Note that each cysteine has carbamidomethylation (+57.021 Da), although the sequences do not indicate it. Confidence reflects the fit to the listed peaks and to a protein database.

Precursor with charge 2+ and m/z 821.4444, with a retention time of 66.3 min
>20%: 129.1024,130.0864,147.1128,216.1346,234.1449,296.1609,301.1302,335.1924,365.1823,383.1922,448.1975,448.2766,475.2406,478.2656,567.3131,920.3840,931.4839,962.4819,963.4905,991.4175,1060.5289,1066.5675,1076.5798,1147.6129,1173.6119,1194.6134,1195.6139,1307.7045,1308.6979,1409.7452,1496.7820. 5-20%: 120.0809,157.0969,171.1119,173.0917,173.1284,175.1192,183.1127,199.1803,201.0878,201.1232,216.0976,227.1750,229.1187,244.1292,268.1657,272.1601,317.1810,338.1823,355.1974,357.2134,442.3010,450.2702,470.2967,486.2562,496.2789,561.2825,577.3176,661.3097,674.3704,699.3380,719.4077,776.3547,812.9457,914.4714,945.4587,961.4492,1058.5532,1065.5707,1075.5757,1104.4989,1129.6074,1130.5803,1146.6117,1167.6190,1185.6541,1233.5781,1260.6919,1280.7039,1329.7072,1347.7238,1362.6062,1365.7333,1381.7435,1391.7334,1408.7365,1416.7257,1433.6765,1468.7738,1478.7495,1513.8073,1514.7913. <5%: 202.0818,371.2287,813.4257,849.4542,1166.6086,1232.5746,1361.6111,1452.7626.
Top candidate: (-17.03)-QAISLAINRDEITSK
P(correct): 99%
Runners-up: n/a
Modifications: cyclisation to pyroglutamate on the N-terminus
Formula: C70H120N20O25
Cleavages seen: 10 of 14
Order not fixed by the main ion series: Q1-I3, N8-D10
Labelled peaks:
129.1024 → y1-H2O
130.0864 → y1-NH3
147.1128 → y1
216.1346 → y2-H2O
234.1449 → y2
268.1657 → a3
272.1601 → AIS internal
296.1609 → b3
317.1810 → y3-H2O
335.1924 → y3
355.1974 → a4
365.1823 → b4-H2O
383.1922 → b4
448.2766 → y4
478.2656 → b5-H2O
496.2789 → b5
567.3131 → b6
577.3176 → y5
945.4587 → y8-NH3
962.4819 → y8
963.4905 → y8 iso1
1058.5532 → y9-NH3
1065.5707 → b10
1075.5757 → y9
1146.6117 → y10
1194.6134 → b11
1307.7045 → b12
1329.7072 → y12-NH3
1408.7365 → b13
1478.7495 → b14-NH3
Apparently also in the isolation window: LISGVLEPDTGTALTR [z=2] - y1 175.1192, b2 227.1750, b4 371.2287, b5 470.2967, y7 719.4077, y9 931.4839, y10 1060.5289, y11 1173.6119, y14 1416.7257

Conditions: The sample was obtained from Microbacterium sp. Recorded for this sample: strain: HG3. Protease: trypsin. Acquired on Q Exactive HF.